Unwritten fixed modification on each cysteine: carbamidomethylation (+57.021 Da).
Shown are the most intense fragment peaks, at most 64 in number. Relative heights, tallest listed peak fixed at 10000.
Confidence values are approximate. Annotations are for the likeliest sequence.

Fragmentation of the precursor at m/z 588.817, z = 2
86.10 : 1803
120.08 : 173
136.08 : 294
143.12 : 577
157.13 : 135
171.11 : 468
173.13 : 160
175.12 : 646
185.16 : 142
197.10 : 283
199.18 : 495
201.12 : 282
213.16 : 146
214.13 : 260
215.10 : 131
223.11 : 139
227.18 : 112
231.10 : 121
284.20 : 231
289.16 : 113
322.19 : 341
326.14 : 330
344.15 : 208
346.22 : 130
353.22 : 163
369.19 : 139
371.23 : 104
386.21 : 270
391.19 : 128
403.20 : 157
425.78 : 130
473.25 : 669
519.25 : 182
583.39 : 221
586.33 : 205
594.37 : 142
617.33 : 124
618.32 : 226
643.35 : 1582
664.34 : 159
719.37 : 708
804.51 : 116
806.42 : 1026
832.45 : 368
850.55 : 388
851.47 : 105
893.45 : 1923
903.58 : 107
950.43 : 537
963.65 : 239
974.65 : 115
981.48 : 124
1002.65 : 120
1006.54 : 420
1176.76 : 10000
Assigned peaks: 175.12 is y1 +R; 386.21 is y3 +PN; 473.25 is y4 +S; 586.33 is y5 +I; 643.35 is y6 +G; 806.42 is y7 +Y; 893.45 is y8 +S; 1006.54 is y9 +I; 171.11 is b2 +GI; 284.20 is b3 +I; 371.23 is b4 +S; 369.19 is y3-NH3; 353.22 is b4-H2O; 143.12 is a2; 86.10 is imm L/I; 136.08 is imm Y
Match: GIISYGISPNR (90%)
Formula: C52H85N15O16
Calculated mass: 1175.6299 Da
Share of listed intensity explained: 37%
Backbone bonds with an ion: 8 of 10
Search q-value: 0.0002
From protein: Cytochrome b-c1 complex subunit 8 (SMACR_05531, A0A8S8ZW42)
Position in protein: 36-46
Species: Sordaria macrospora
Order not shown by the fragments: G1-I2, P9-N10

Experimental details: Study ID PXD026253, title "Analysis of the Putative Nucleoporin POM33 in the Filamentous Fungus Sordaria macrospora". Source organism: Sordaria macrospora. Recorded for this sample: material: mycelium; medium: biomalt maize medium (BMM), liquid; time: 3 days growth; extract: anti-TagRFP-T pulldown, in-gel tryptic digest. enzyme=trypsin. Instrument = Q Exactive HF. Peaks come from MaxQuant's processed lists, in which most multiply charged fragments are given as 1+.